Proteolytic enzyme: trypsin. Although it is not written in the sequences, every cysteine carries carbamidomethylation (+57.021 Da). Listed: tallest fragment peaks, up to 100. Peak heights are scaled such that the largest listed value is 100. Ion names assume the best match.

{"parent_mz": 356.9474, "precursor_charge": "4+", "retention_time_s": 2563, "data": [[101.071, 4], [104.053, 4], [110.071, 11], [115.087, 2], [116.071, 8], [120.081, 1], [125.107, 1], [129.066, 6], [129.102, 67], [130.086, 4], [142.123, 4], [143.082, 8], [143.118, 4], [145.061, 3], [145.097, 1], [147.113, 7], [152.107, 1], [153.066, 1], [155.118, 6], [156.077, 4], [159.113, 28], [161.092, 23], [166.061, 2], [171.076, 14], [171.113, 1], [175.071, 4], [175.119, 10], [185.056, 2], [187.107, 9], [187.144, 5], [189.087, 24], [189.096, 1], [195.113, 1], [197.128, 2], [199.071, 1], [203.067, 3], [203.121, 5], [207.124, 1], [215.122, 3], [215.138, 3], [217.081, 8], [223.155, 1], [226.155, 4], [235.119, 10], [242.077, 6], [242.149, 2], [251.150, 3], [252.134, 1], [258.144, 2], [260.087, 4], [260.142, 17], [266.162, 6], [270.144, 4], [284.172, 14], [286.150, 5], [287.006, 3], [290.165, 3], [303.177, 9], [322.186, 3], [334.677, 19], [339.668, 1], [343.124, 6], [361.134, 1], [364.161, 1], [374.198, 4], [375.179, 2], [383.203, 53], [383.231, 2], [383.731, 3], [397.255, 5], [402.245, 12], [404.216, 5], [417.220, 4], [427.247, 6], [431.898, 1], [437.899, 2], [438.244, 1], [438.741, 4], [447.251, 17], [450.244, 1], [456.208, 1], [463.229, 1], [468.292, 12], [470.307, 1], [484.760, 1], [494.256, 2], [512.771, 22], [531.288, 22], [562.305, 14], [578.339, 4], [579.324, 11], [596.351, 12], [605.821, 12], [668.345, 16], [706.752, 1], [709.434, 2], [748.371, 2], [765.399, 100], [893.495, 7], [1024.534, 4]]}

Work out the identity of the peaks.
101.071 (imm Q); 104.053 (imm M); 110.071 (imm H); 159.113 (SV-CO internal); 161.092 (TS-CO internal); 171.076 (TS-H2O internal); 175.119 (y1); 187.107 (SV internal); 187.144 (a2); 189.087 (TS internal); 197.128 (b2-H2O); 207.124 (PH-CO internal); 215.138 (b2); 226.155 (KP internal); 235.119 (PH internal); 260.142 (MK internal); 286.150 (y2-NH3); 303.177 (y2); 334.677 (y5 2+); 364.161 (PHE internal); 374.198 (y6-H2O 2+); 383.203 (y6 2+); 383.231 (b4-H2O); 402.245 (y3); 404.216 (y10 3+); 437.899 (y11 3+); 438.244 (y7-H2O 2+); 438.741 (b8-H2O 2+); 447.251 (y7 2+); 463.229 (PHEV internal); 494.256 (MKPH internal); 512.771 (y8 2+); 531.288 (y4); 562.305 (y9 2+); 605.821 (y10 2+); 668.345 (y5); 748.371 (y6-NH3); 765.399 (y6); 893.495 (y7); 1024.534 (y8)

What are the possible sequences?
1) LTSVMKPHEVQR - almost certain, 99%